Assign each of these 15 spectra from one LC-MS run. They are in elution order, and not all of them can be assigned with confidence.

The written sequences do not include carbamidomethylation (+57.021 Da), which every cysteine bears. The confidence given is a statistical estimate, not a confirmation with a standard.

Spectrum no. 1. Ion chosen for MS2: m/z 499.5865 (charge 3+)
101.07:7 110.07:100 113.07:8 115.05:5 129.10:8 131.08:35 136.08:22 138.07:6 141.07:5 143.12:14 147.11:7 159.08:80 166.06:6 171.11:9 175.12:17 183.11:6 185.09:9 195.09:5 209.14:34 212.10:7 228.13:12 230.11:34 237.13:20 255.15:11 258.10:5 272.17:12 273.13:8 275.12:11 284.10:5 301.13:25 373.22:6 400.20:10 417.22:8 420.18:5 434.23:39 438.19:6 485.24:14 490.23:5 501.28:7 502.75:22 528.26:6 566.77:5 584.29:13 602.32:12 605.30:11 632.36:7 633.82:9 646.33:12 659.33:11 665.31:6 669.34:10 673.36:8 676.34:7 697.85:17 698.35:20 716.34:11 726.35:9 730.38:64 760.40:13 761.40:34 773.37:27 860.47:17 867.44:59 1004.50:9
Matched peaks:
175.12	y1
272.17	y2
373.22	y3
501.28	y4
602.32	y5
673.36	y6
730.38	y7
867.44	y8
434.23	y8^2
1004.50	y9
502.75	y9^2
584.29	y10^2
633.82	y11^2
669.34	y12^2
697.85	y13^2
159.08	b2
230.11	b3
255.15	y2-17
141.07	b2-18
212.10	b3-18
131.08	a2
143.12	internal-AV-28
171.11	internal-AV
195.09	internal-HG
228.13	internal-GAV
273.13	internal-YH-28
275.12	internal-HH
301.13	internal-YH
400.20	internal-VYH
438.19	internal-YHH
101.07	immonium Q
110.07	immonium H
136.08	immonium Y
698.35	y13^2+i
Leading candidate: TGAVYHHGATQTPR as its M+1 isotope
Confidence in the match: 0.99
Mods: none
Elemental formula: C64H98N22O20
Neutral mass: 1495.738 Da (M+1 peak)
Stretches of unproven order: none

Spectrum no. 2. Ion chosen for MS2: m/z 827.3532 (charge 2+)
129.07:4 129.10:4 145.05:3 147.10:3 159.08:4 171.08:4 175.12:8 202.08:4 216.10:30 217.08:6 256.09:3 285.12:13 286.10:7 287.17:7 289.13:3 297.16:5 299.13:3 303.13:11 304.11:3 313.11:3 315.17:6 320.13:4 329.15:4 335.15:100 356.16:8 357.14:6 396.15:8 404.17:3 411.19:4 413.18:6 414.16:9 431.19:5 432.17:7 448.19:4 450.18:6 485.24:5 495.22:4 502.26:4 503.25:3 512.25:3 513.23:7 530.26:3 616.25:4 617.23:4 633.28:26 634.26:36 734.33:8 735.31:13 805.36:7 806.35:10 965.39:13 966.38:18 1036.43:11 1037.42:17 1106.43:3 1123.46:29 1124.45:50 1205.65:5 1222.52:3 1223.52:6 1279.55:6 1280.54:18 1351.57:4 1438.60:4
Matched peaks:
175.12	y1
335.15	y2
450.18	y3
634.26	y5
735.31	y6
806.35	y7
966.38	y8
1037.42	y9
1124.45	y10
1223.52	y11
1280.54	y12
1351.57	y13
1438.60	y14
216.10	b2
303.13	b3
431.19	b5
530.26	b6
432.17	y3-18
616.25	y5-18
617.23	y5-17
1106.43	y10-18
285.12	b3-18
286.10	b3-17
356.16	b4-18
357.14	b4-17
413.18	b5-18
414.16	b5-17
512.25	b6-18
513.23	b6-17
502.26	a6
129.07	internal-AG
159.08	internal-SA
202.08	internal-NS
315.17	internal-SAGV
Leading candidate: TNSAGVSACATPSN[+0.9840]CR
Confidence in the match: 0.99
Mods: deamidation on N14
Elemental formula: C62H104N22O27S2
Neutral mass: 1652.692 Da
Stretches of unproven order: T1-N2, P12-S13

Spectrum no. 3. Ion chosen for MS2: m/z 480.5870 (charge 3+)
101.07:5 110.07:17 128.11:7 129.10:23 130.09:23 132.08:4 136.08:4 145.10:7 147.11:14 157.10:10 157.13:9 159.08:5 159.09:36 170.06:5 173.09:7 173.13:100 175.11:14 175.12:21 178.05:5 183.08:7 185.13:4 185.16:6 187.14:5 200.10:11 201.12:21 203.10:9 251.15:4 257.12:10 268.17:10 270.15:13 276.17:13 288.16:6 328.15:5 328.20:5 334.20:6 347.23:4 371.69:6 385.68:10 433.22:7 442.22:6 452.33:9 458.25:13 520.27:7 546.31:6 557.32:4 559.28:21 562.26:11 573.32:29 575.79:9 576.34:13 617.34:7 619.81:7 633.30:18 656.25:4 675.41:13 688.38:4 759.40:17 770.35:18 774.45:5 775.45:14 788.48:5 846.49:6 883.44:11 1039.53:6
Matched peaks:
175.12	y1
562.26	y5
633.30	y6
770.35	y7
385.68	y7^2
883.44	y8
442.22	y8^2
1039.53	y10
520.27	y10^2
619.81	y12^2
201.12	b2
433.22	y8-18^2
575.79	y11-17^2
173.13	a2
257.12	internal-AQG
101.07	immonium Q
110.07	immonium H
Leading candidate: SIAQGVLHASQGDR as its M+1 isotope
Confidence in the match: 0.99
Mods: none
Elemental formula: C59H99N21O21
Neutral mass: 1438.739 Da (M+1 peak)
Stretches of unproven order: S1-I2, A3-Q4, G5-V6, S10-D13

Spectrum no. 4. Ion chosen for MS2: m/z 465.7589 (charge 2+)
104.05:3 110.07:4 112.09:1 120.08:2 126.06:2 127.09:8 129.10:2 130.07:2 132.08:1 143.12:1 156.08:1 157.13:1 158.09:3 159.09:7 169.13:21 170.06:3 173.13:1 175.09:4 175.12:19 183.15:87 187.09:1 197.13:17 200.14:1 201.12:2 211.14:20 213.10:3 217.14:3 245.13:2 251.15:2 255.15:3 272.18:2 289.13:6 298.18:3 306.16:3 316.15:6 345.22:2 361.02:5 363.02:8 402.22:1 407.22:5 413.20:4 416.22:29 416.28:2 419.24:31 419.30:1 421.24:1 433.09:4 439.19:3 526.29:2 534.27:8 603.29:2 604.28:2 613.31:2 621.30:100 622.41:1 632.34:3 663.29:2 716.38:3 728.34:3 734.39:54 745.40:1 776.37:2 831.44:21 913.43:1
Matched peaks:
175.12	y1
306.16	y2
419.24	y3
534.27	y4
621.30	y5
734.39	y6
831.44	y7
416.22	y7^2
197.13	b2
158.09	y1-17
289.13	y2-17
402.22	y3-17
603.29	y5-18
604.28	y5-17
716.38	y6-18
407.22	y7-18^2
169.13	a2
173.13	internal-IS-28
183.15	internal-PI-28
201.12	internal-IS
211.14	internal-PI
217.14	internal-IM-28
245.13	internal-IM
298.18	internal-PIS
316.15	internal-ISD
413.20	internal-PISD
526.29	internal-PISDI
104.05	immonium M
112.09	immonium R-17
Leading candidate: VPISDIMR
Confidence in the match: 0.99
Mods: none
Elemental formula: C40H71N11O12S
Neutral mass: 929.503 Da
Stretches of unproven order: none

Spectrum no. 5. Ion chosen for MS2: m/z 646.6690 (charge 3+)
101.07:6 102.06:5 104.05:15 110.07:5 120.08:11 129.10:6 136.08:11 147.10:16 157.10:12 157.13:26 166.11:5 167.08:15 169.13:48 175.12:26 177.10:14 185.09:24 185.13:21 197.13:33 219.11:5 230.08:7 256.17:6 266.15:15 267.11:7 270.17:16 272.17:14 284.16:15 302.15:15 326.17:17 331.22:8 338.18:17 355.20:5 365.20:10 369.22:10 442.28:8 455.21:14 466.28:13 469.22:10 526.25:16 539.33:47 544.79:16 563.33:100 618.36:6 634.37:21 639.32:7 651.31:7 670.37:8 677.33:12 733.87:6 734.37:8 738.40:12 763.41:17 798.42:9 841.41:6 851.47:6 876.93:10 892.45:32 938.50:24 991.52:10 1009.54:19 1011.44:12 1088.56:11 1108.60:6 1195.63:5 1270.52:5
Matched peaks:
175.12	y1
331.22	y2
166.11	y2^2
365.20	y6^2
677.33	y12^2
733.87	y13^2
841.41	y15^2
876.93	y16^2
185.13	b2
256.17	b3
157.13	a2
101.07	immonium Q
110.07	immonium H
734.37	y13^2+i
Leading candidate: ALASQLGHDLSDSPVDRR as its M+1 isotope
Confidence in the match: 0.90
Mods: none
Elemental formula: C80H133N27O29
Neutral mass: 1936.985 Da (M+1 peak)
Stretches of unproven order: A1-L2, S4-Q5, G7-D12, S13-D16

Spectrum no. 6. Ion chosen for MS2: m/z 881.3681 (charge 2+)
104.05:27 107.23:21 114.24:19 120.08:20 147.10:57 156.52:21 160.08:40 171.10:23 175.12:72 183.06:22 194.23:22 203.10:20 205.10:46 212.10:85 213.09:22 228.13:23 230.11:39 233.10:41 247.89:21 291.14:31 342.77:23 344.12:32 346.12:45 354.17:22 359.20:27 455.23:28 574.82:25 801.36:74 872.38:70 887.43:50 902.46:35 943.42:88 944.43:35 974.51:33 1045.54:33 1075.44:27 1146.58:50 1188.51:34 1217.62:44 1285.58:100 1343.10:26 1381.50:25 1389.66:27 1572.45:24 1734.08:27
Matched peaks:
175.12	y1
801.36	y7
872.38	y8
943.42	y9
1188.51	y11
1285.58	y12
233.10	b2
344.12	b3-18
205.10	a2
212.10	internal-AAS-18
230.11	internal-AAS
346.12	internal-TED
104.05	immonium M
Leading candidate: MTEDPNMAASSMSAYR
Confidence in the match: 0.90
Mods: none
Elemental formula: C70H112N20O27S3
Neutral mass: 1760.722 Da
Stretches of unproven order: M1-T2, E3-D4, N6-M7, S10-Y15

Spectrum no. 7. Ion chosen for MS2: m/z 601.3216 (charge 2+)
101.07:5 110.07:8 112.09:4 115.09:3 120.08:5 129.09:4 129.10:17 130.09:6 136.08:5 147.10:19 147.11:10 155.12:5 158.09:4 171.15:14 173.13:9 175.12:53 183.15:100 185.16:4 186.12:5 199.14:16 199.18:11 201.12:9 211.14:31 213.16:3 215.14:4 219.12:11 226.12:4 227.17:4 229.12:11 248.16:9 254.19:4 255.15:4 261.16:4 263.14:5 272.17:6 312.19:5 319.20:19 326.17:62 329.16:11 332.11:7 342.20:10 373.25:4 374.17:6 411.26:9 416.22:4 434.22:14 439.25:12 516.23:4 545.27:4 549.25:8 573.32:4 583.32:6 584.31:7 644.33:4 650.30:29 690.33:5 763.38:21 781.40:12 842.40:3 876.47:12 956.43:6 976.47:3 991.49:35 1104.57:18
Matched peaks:
147.11	y1
248.16	y2
319.20	y3
434.22	y4
549.25	y5
650.30	y6
763.38	y7
876.47	y8
991.49	y9
1104.57	y10
211.14	b2
326.17	b3
439.25	b4
129.10	y1-18
130.09	y1-17
183.15	a2
411.26	a4
199.18	internal-LL-28
201.12	internal-LD-28
215.14	internal-LT
227.17	internal-LL
229.12	internal-LD
332.11	internal-TDD
342.20	internal-LDL
Leading candidate: PLDLLTDDATK
Confidence in the match: 0.99
Mods: none
Elemental formula: C52H88N12O20
Neutral mass: 1200.629 Da
Stretches of unproven order: none

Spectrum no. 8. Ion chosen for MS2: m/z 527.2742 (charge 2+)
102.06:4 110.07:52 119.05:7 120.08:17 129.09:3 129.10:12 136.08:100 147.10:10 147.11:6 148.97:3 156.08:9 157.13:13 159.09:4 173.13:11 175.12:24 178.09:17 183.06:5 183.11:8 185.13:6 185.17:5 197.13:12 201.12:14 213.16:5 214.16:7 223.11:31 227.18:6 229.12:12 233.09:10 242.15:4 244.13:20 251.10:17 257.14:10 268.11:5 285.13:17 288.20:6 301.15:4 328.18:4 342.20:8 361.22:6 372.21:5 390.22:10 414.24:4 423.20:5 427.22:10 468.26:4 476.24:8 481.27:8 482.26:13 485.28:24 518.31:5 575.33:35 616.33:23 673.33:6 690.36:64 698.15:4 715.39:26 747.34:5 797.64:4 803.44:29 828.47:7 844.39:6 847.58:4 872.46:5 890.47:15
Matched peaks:
175.12	y1
288.20	y2
518.31	y4
575.33	y5
690.36	y6
803.44	y7
890.47	y8
251.10	b2
673.33	y6-17
872.46	y8-18
233.09	b2-18
223.11	a2
173.13	internal-SL-28
183.11	internal-SL-18
185.17	internal-VL-28
201.12	internal-SL
213.16	internal-VL
229.12	internal-LN[+0.9840]
136.08	immonium Y
Leading candidate: YSLN[+0.9840]GMVLR
Confidence in the match: 0.99
Mods: deamidation on N4
Elemental formula: C46H76N12O14S
Neutral mass: 1052.534 Da
Stretches of unproven order: M6-V7

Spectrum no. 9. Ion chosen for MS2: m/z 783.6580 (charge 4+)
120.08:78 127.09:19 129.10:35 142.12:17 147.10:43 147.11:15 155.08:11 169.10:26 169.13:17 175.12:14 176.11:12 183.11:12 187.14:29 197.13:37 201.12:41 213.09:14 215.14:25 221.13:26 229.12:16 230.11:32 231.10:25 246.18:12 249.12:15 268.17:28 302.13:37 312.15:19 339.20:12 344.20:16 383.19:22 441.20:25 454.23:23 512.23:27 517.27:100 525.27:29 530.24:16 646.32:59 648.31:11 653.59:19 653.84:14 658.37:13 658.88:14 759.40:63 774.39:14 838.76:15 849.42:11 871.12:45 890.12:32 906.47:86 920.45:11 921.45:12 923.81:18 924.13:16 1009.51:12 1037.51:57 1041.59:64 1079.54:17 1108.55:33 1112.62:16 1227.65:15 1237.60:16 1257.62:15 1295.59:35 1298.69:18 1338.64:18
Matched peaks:
147.11	y1
246.18	y2
920.45	y8
1295.59	y11
215.14	b2
129.10	y1-18
197.13	b2-18
344.20	b3-18
187.14	a2
120.08	immonium F
921.45	y8+i
Leading candidate: LTFTGPPNTVRPQPTVKPDYSHTGYEVK as its M+2 isotope
Confidence in the match: 0.55
Neutral mass: 3130.603 Da (M+2 peak)

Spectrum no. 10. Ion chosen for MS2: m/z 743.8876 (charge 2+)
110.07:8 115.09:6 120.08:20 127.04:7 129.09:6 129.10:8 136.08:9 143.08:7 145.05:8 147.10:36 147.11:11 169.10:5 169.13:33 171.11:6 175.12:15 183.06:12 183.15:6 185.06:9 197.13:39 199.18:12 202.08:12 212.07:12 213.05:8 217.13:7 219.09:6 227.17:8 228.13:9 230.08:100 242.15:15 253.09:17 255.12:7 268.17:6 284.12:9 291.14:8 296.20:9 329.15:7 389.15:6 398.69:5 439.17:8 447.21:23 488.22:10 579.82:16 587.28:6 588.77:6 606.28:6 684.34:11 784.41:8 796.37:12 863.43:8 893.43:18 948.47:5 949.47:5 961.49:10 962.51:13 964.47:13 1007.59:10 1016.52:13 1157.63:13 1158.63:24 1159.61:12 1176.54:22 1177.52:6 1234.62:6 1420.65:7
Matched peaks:
147.11	y1
1157.63	y10
230.08	b2
329.15	b3
129.10	y1-18
212.07	b2-18
213.05	b2-17
202.08	a2
296.20	internal-VPV
389.15	internal-CVE
488.22	internal-VCVE
684.34	internal-PVVCVE
1158.63	y10+i
Leading candidate: DNVPVVCVEVVEK as its M+1 isotope
Confidence in the match: 0.60
Neutral mass: 1485.761 Da (M+1 peak)

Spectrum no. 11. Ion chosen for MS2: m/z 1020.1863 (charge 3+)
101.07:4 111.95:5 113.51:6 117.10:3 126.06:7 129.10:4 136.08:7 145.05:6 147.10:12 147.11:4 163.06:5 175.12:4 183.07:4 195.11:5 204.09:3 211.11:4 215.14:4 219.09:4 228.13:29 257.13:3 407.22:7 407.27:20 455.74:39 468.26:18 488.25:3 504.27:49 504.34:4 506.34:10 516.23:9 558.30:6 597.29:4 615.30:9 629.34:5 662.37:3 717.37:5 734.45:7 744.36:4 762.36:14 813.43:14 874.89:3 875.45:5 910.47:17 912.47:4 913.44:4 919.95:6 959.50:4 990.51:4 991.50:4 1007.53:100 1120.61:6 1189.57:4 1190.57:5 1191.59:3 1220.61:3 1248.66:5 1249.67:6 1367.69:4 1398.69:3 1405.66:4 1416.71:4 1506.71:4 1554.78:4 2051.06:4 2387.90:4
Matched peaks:
175.12	y1
558.30	y5
629.34	y6
813.43	y8
407.22	y8^2
910.47	y9
455.74	y9^2
1007.53	y10
504.27	y10^2
1120.61	y11
1248.66	y13
228.13	b2
959.50	b8
1367.69	b12
2051.06	b19
990.51	y10-17
211.11	b2-17
195.11	internal-PP
257.13	internal-QQ
662.37	internal-PRPPVD
101.07	immonium Q
136.08	immonium Y
1249.67	y13+i
Leading candidate: VQIDYSPRPPVDGEQQGALPPPSAPNTAR as its M+1 isotope
Confidence in the match: 0.75
Competing matches: VQIDYSPRPPVDGEQ[+0.9840]QGALPPPSAPNTAR (prob. 0.10); VQIDYSPRPPVDGEQQ[+0.9840]GALPPPSAPNTAR (prob. 0.10)
Deamidation and a 13C precursor both add about 1 Da.
Neutral mass: 3057.537 Da (M+1 peak)

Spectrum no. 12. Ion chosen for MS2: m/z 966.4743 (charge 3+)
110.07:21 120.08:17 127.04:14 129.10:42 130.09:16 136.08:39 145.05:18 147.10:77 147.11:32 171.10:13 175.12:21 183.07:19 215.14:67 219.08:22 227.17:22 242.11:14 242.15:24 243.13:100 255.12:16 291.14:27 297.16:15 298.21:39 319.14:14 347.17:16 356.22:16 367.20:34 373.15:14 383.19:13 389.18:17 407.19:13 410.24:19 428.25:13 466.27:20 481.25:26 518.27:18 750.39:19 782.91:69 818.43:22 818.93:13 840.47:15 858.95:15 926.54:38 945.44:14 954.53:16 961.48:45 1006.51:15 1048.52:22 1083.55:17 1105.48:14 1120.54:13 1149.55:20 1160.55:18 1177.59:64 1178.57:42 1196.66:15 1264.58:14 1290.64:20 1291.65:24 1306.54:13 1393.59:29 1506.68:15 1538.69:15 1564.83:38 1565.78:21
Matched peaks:
147.11	y1
367.20	y3
466.27	y4
750.39	y6
961.48	y8
481.25	y8^2
1048.52	y9
1149.55	y10
1264.58	y11
243.13	b2
356.22	b3
954.53	b9
1083.55	b10
1196.66	b11
129.10	y1-18
130.09	y1-17
215.14	a2
110.07	immonium H
120.08	immonium F
136.08	immonium Y
Leading candidate: IELQAGDKVELYGTDDTSPNHFVGYK as its M+1 isotope
Confidence in the match: 0.99
Mods: none
Elemental formula: C129H194N32O44
Neutral mass: 2896.401 Da (M+1 peak)
Stretches of unproven order: I1-E2, Q4-V9, Y12-D15, P19-N20, H21-F22, G24-Y25

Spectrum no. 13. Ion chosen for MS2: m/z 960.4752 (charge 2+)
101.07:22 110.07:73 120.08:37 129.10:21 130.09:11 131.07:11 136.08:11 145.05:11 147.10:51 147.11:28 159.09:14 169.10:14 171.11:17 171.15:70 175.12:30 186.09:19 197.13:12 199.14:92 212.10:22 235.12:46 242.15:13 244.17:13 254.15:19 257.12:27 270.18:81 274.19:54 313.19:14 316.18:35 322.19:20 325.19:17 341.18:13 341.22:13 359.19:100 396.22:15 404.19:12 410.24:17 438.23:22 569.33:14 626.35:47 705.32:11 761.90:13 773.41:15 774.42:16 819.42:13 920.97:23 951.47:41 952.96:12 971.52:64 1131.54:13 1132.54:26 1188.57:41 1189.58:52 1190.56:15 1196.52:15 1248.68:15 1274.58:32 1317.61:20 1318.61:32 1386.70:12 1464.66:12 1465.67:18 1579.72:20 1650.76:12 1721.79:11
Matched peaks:
147.11	y1
359.19	y3
569.33	y5
626.35	y6
773.41	y7
971.52	y9
1131.54	y10
1188.57	y11
1317.61	y12
199.14	b2
270.18	b3
341.22	b4
129.10	y1-18
130.09	y1-17
341.18	y3-18
438.23	b5-17
171.15	a2
171.11	internal-VA
186.09	internal-AN
242.15	internal-VAA
257.12	internal-AAN
404.19	internal-AANF
120.08	immonium F
774.42	y7+i
1132.54	y10+i
1189.58	y11+i
1318.61	y12+i
Leading candidate: VVAANFEGCPTFGPLPDK as its M+1 isotope
Confidence in the match: 0.80
Competing matches: VVAAN[+0.9840]FEGCPTFGPLPDK (prob. 0.20)
Deamidation and a 13C precursor both add about 1 Da.
Neutral mass: 1918.936 Da (M+1 peak)

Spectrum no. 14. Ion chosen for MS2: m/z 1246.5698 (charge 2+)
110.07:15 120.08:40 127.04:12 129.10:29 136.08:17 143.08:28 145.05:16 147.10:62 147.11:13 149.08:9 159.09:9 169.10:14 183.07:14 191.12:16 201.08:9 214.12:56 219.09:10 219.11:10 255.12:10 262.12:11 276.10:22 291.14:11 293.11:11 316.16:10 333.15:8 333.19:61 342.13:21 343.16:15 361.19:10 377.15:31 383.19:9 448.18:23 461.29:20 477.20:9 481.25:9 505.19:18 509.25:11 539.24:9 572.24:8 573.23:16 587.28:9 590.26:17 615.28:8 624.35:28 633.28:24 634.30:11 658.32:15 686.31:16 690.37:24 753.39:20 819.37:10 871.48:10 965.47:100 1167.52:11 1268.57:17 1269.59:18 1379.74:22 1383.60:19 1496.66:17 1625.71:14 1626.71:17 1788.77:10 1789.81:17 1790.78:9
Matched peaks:
147.11	y1
333.19	y2
461.29	y3
624.35	y4
753.39	y5
965.47	y7
1167.52	y9
1268.57	y10
1383.60	y11
1625.71	y13
143.08	b2
214.12	b3
361.19	b4
590.26	b6
129.10	y1-18
316.16	y2-17
572.24	b6-18
573.23	b6-17
686.31	b7-17
191.12	internal-AF-28
219.11	internal-AF
262.12	internal-FN
293.11	internal-YE
333.15	internal-AFN
342.13	internal-PDE
343.16	internal-NDL
377.15	internal-FND
448.18	internal-AFND
505.19	internal-PDEY
633.28	internal-PDEYK
819.37	internal-PDEYKW
120.08	immonium F
136.08	immonium Y
159.09	immonium W
1626.71	y13+i
Leading candidate: AAAFNDLYELDTSDPDEYKWK as its M+1 isotope
Confidence in the match: 0.99
Mods: none
Elemental formula: C113H159N25O39
Neutral mass: 2491.125 Da (M+1 peak)
Stretches of unproven order: N5-D6, L7-Y8, E9-L10, S13-D14, P15-D16

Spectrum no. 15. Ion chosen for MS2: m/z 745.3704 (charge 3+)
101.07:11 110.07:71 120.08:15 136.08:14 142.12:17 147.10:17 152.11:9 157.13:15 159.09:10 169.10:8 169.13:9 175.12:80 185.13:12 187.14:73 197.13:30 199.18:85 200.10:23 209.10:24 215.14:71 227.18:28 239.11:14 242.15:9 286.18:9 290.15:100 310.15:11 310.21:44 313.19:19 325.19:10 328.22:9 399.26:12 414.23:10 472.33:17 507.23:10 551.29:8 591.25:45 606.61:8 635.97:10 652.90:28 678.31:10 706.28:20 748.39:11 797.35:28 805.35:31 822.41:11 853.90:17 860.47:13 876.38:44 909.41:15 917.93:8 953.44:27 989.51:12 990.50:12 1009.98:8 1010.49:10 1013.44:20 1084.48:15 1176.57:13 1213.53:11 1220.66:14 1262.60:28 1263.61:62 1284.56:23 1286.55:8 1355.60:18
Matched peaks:
175.12	y1
290.15	y2
591.25	y4
706.28	y5
805.35	y6
876.38	y7
1013.44	y8
507.23	y8^2
1084.48	y9
1213.53	y10
1284.56	y11
1355.60	y12
678.31	y12^2
797.35	y14^2
853.90	y15^2
917.93	y16^2
953.44	y17^2
635.97	y17^3
1009.98	y18^2
215.14	b2
328.22	b3
399.26	b4
1220.66	b12
909.41	y16-17^2
197.13	b2-18
310.21	b3-18
187.14	a2
157.13	internal-IA-28
185.13	internal-IA
200.10	internal-AQ
209.10	internal-HA
239.11	internal-TH
242.15	internal-QI
286.18	internal-TIA
310.15	internal-THA
313.19	internal-IAQ
414.23	internal-TIAQ
101.07	immonium Q
110.07	immonium H
159.09	immonium W
1010.49	y18^2+i
Leading candidate: LTIAQITHAAEAHAVDWDDR as its M+1 isotope
Confidence in the match: 0.99
Mods: none
Elemental formula: C97H149N29O32
Neutral mass: 2233.089 Da (M+1 peak)
Stretches of unproven order: L1-T2, T7-H8, W17-D18

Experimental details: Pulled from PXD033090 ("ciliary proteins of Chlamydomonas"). Sample species: Chlamydomonas reinhardtii. Cilia isolated by pH shock deciliation and sucrose gradient; RIPA lysis, acetone precipitation, reduction/alkylation, trypsin digestion in SDC; nano-LC C18 (EASY-nLC1200) on Q Exactive HF-X, DDA top 20 HCD; label-free quantification. Proteolysis was carried out with trypsin. Fragmented by HCD.